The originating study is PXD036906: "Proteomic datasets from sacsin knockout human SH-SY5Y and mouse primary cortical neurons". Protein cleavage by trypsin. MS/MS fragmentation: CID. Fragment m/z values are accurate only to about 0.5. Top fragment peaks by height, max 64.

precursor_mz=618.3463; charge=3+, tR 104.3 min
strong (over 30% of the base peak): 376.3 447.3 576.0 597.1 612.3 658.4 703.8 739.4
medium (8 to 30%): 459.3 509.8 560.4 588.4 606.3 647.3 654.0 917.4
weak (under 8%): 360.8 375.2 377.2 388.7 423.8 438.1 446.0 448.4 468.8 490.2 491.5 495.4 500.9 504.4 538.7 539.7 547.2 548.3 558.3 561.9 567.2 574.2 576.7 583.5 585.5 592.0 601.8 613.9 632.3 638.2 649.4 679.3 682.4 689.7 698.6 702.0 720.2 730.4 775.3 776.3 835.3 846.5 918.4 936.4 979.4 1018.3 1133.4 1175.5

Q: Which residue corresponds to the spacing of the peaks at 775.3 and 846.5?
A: They sit 71.2 apart, and that matches alanine (A) (residue mass 71.0).

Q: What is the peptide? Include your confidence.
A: [+229.1629]-VEFAVAATDC[+57.0215]IAK[+229.1629] (0.99)

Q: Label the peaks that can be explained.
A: 376.3 is y1 | 377.2 is y1 iso1 | 423.8 is b6^2 | 447.3 is y2 | 448.4 is y2 iso1 | 459.3 is b7^2 | 468.8 is y6^2 | 504.4 is y7^2 | 509.8 is b8^2 | 560.4 is y3 | 567.2 is b9^2 | 588.4 is b3-17 | 612.3 is parent-18^3 | 647.3 is b10^2 | 658.4 is b4-18 | 698.6 is y11^2 | 703.8 is b11^2 | 739.4 is b12^2 | 775.3 is b5 | 776.3 is b5 iso1 | 835.3 is y5 | 846.5 is b6 | 917.4 is b7 | 918.4 is b7 iso1 | 936.4 is y6

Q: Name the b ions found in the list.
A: b5, b6, b7, b8, b9, b10, b11 and b12.

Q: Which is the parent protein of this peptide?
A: Alpha-2-HS-glycoprotein (AHSG, P12763, Bos taurus), residues 199 to 211.

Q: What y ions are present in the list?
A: y1, y2, y3, y5, y6, y7 and y11.